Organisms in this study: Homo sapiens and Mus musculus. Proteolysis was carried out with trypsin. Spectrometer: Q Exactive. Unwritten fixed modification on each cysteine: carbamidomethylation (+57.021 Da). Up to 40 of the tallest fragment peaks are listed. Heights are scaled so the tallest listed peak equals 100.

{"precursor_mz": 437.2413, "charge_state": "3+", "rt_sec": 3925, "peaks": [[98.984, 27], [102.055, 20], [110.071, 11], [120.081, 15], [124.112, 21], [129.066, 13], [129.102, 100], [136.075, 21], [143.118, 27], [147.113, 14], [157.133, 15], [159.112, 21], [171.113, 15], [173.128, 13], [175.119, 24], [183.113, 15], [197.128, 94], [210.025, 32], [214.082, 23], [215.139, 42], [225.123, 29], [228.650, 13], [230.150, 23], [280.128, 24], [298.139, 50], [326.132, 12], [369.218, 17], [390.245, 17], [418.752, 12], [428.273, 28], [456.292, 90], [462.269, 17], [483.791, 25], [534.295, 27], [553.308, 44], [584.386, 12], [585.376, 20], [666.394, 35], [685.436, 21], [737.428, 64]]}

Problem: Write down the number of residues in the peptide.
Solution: It contains 12 residues.

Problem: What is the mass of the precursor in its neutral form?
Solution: Computed: 1308.702 Da. Method: (m/z − 1.00728) × 3.

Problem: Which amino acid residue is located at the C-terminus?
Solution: Lysine, written K.

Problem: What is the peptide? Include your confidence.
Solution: ELGSSVALYSRK
Confidence: high

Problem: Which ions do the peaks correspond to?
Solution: 102.055 [a1] | 129.102 [y1-H2O] | 136.075 [immonium Y] | 147.113 [y1] | 215.139 [a2] | 225.123 [b2-H2O] | 369.218 [y6++] | 390.245 [y3] | 418.752 [y7++] | 462.269 [y8++] | 534.295 [y10++] | 553.308 [y4] | 666.394 [y5] | 737.428 [y6]

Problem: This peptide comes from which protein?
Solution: Heat shock protein 75 kDa, mitochondrial (TRAP1, Q12931, Homo sapiens), residues 358 to 369 (not unique: other genes encoding it, 1).